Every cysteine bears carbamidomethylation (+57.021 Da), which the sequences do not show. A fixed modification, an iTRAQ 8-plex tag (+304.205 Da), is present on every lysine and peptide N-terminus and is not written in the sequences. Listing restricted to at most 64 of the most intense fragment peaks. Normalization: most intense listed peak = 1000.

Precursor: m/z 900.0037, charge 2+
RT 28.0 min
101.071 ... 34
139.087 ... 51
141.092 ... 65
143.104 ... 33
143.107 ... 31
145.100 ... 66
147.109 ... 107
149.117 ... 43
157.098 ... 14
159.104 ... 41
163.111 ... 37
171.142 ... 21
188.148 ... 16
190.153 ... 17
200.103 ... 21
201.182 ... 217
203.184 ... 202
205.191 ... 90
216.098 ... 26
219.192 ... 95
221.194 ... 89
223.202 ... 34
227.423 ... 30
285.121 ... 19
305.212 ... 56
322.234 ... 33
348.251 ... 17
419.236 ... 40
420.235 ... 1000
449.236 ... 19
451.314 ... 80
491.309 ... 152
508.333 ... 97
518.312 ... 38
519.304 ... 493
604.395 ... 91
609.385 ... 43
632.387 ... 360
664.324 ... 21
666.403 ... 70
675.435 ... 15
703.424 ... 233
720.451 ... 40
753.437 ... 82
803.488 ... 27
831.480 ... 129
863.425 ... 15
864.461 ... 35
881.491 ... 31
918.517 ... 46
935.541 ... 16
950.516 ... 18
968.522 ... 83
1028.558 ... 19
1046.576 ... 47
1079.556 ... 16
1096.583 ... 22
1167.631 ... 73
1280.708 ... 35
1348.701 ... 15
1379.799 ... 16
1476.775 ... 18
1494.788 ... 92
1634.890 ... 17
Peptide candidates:
* DVIAQSQSGTGK (confidence 0.99)
Modifications: only the fixed ones
Calculated mass: 1798.0046 Da
Bonds covered: 11 of 11
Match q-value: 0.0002
Precursor neutral mass: 1797.993 Da
Order not fixed by the main ion series: none
Annotated peaks:
101.071,imm. Q
200.103,internal AQ
216.098,internal QS
305.212,tag ion
420.235,b1+
451.314,y1+
491.309,a2+
508.333,y2+
519.304,b2+
604.395,a3+
609.385,y3+
632.387,b3+
666.403,y4+
703.424,b4+
753.437,y5+
803.488,a5+
831.480,b5+
864.461,y6-NH3+
881.491,y6+
918.517,b6+
950.516,y7-H2O+
968.522,y7+
1028.558,b7-H2O+
1046.576,b7+
1079.556,y8-NH3+
1096.583,y8+
1167.631,y9+
1280.708,y10+
1348.701,b11+

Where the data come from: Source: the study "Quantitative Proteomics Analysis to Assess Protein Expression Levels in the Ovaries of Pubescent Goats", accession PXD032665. Origin (species): Capra hircus. Experimental condition: strain: Anhui white goat; material: ovary; itraq mix: prepubertal and pubertal ovaries. The proteins had been digested by trypsin. Instrument used: Q Exactive HF.